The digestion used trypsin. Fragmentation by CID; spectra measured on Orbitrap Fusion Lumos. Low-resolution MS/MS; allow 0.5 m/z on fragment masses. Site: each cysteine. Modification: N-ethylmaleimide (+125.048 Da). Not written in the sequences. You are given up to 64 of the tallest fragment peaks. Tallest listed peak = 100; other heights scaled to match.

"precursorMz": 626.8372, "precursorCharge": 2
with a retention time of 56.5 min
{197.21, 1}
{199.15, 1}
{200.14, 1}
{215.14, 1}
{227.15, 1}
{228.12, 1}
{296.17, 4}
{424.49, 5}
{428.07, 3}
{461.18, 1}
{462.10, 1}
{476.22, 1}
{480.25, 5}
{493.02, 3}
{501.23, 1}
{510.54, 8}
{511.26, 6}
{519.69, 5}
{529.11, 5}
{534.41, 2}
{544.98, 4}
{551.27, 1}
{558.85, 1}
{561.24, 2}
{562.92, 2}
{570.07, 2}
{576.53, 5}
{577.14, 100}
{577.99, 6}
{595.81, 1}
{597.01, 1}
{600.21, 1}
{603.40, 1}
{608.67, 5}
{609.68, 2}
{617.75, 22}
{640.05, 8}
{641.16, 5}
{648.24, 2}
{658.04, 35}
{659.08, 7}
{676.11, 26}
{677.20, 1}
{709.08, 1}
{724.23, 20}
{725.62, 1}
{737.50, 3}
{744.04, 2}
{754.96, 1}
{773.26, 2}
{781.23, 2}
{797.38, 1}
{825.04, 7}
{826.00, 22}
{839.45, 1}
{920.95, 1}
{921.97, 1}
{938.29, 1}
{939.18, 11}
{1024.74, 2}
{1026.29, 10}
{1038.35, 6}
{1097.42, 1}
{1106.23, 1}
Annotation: 296.17 -> b3-H2O; 428.07 -> b4; 480.25 -> y4; 519.69 -> y9++; 529.11 -> b5; 570.07 -> y10++; 577.14 -> y5; 577.99 -> y5 isotope; 617.75 -> p-H2O++; 648.24 -> a6; 658.04 -> b6-H2O; 676.11 -> b6; 677.20 -> b6 isotope; 724.23 -> y6; 939.18 -> y8; 1038.35 -> y9
Call: ITVNTFPPQVH (prob. 99%)
Chemical formula: C58H89N15O16
Calculated monoisotopic mass: 1251.6612 Da
Intensity explained: 63%
Cleavages seen: 7 of 10
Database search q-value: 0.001
Observed mass: 1251.660 Da
Specificity: one end was not made by the enzyme